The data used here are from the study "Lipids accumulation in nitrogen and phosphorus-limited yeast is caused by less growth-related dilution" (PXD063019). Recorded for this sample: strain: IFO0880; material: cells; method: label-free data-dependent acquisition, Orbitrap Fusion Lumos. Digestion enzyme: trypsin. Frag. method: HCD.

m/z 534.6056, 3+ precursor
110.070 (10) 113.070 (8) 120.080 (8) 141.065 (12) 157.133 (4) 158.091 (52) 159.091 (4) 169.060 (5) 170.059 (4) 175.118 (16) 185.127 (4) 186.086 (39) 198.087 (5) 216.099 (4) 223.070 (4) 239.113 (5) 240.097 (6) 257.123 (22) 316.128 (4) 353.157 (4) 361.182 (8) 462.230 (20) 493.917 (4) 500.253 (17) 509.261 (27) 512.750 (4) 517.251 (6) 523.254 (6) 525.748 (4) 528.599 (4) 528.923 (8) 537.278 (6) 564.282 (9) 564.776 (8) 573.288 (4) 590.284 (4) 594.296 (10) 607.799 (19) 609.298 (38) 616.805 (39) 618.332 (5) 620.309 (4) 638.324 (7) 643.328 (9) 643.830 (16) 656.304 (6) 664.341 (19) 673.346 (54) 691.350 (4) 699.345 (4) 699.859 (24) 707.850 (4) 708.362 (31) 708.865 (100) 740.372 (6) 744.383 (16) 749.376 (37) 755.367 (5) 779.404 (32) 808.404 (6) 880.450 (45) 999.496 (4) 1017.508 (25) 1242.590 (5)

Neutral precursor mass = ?
The m/z less the proton mass (1.00728), all multiplied by 3, is 1600.795 Da.

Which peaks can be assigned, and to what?
175.118 (y1 +R), 361.182 (y3 +AD), 462.230 (y4 +T), 609.298 (y5 +F), 708.362 (y6 +V), 779.404 (y7 +A), 880.450 (y8 +T), 1017.508 (y9 +H), 509.261 (y9++), 573.288 (y10++ +Q), 616.805 (y11++ +S), 673.346 (y12++ +L), 708.865 (y13++ +A), 744.383 (y14++ +A), 186.086 (b2 +NA), 257.123 (b3 +A), 999.496 (y9-H2O), 500.253 (y9-H2O++), 564.282 (y10-H2O++), 564.776 (y10-NH3++), 607.799 (y11-H2O++), 664.341 (y12-H2O++), 699.859 (y13-H2O++), 169.060 (b2-NH3), 239.113 (b3-H2O), 240.097 (b3-NH3), 158.091 (a2), 528.599 (precursor-H2O+++), 157.133 (AL-CO internal), 185.127 (AL internal), 198.087 (SQ-H2O internal), 216.099 (SQ internal), 353.157 (SQH internal), 110.070 (imm H), 120.080 (imm F)

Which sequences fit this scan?
NAALSQHTAVFTADR
Match confidence: 99%
Runners-up: nothing close

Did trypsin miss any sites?
The peptide contains none.

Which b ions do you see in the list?
b2 and b3.

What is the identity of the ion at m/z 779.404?
m/z 779.404 corresponds to y7, i.e. the last 7 residues (AVFTADR), charge 1+.

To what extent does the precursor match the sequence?
From the calculated m/z, 534.6059, an error of -0.5 ppm follows.